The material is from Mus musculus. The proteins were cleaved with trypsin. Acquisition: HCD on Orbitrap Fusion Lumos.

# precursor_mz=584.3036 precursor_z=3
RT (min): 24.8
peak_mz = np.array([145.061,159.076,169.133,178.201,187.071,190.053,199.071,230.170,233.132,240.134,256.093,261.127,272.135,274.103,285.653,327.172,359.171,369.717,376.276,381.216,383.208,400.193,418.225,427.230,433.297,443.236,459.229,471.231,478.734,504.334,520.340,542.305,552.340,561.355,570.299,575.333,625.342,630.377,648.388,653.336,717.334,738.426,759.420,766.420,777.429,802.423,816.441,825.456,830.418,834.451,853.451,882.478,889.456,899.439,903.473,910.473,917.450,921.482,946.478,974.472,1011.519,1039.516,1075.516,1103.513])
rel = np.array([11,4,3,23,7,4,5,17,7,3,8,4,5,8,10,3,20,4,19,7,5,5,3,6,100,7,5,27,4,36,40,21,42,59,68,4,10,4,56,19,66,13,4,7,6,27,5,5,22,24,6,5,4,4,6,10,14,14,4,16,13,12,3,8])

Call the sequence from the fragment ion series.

The precursor at m/z 584.3036, charge 3+, has a neutral mass of 1749.889 Da.

For the y series, read from the C-terminus and start from water plus a proton (19.018):
y1 376.276: +357.258 = K(+229.16)
y2 433.297: +57.021 = G
y3 504.334: +71.037 = A
y4 561.355: +57.021 = G
y5 648.388: +87.033 = S
y6 777.429: +129.041 = E
y7 834.451: +57.022 = G
y8 921.482: +87.031 = S
Spacing between the final y ion and MH+: 829.41 = an unread stretch

b series, N-terminal residue first, counted from a proton (1.007):
b2 272.135: +271.128 = maybe D + R; order not shown
b3 400.193: +128.058 = Q
b4 471.231: +71.038 = A
b5 570.299: +99.068 = V
b6 717.334: +147.035 = M(+15.99)
b7 830.418: +113.084 = L/I
b8 917.450: +87.032 = S
b9 974.472: +57.022 = G
b10 1103.513: +129.041 = E

Putting the steps together: {271.128}QAVM[Oxidation]LSGESGAGK[TMT6plex]. This is not a full sequence. Any L could be I.

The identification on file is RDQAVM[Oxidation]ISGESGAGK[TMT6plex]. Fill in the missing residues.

Gap 271.128 -> RD (271.128)
Total: 1749.888 Da calculated, 1749.889 Da from the precursor.

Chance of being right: 0.99
Annotation: int. SG = 145.061; int. GE-CO = 159.076; int. GE = 187.071; tag ion = 230.170; int. M[Oxidation]I-CO = 233.132; int. SGE-H2O = 256.093; int. M[Oxidation]I = 261.127; b2+ = 272.135; int. SGE = 274.103; b5++ = 285.653; b6++ = 359.171; y1+ = 376.276; b3+ = 400.193; y2+ = 433.297; a4+ = 443.236; b8++ = 459.229; b4+ = 471.231; b9-H2O++ = 478.734; y3+ = 504.334; a5+ = 542.305; y4+ = 561.355; b5+ = 570.299; y5-H2O+ = 630.377; y5+ = 648.388; b6-CH4SO+ = 653.336; b6+ = 717.334; y6-H2O+ = 759.420; b7-CH4SO+ = 766.420; y6+ = 777.429; a7+ = 802.423; y7-H2O+ = 816.441; b7+ = 830.418; y7+ = 834.451; b8-CH4SO+ = 853.451; a8+ = 889.456; b8-H2O+ = 899.439; y8-H2O+ = 903.473; b9-CH4SO+ = 910.473; b8+ = 917.450; y8+ = 921.482; a9+ = 946.478; b9+ = 974.472; b10-CH4SO+ = 1039.516; a10+ = 1075.516; b10+ = 1103.513